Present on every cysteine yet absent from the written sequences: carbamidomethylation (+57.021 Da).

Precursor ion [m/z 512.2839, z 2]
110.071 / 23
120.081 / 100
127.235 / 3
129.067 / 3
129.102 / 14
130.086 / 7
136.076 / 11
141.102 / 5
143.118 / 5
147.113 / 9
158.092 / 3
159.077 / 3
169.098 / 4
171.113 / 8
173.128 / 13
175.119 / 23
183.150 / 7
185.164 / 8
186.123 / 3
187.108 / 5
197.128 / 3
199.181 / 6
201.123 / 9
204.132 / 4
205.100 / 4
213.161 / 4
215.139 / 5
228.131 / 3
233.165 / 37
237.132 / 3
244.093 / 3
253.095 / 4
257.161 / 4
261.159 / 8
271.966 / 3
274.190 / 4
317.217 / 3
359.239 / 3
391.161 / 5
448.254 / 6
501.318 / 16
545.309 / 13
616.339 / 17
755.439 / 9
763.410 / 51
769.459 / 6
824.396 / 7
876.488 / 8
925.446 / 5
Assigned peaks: y1 +R 175.119, y2 +V 274.190, y4 +QV 501.318, y5 +D 616.339, y6 +F 763.410, y7 +L 876.488, b2 +FL 261.159, y1-NH3 158.092, y2-NH3 257.161, a2 233.165, internal-DQ 244.093, internal-FDQ 391.161, immonium F 120.081
Candidates, best first:
#1 FLFDQVVR | 0.99
Explained intensity: 55%
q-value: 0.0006
Source protein: ADP-L-glycero-D-manno-heptose-6-epimerase (hldD, Q1LQG2)
Location: 144-151
Taxon: Cupriavidus metallidurans
Observed mass: 1022.553 Da

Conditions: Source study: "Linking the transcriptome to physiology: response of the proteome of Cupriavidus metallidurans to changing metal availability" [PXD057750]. The sample originates from Cupriavidus metallidurans CH34. Sample details: medium: Tris-buffered mineral salt medium with sodium gluconate. Protease used: trypsin. Instrument: Orbitrap Exploris 480; fragmentation: HCD.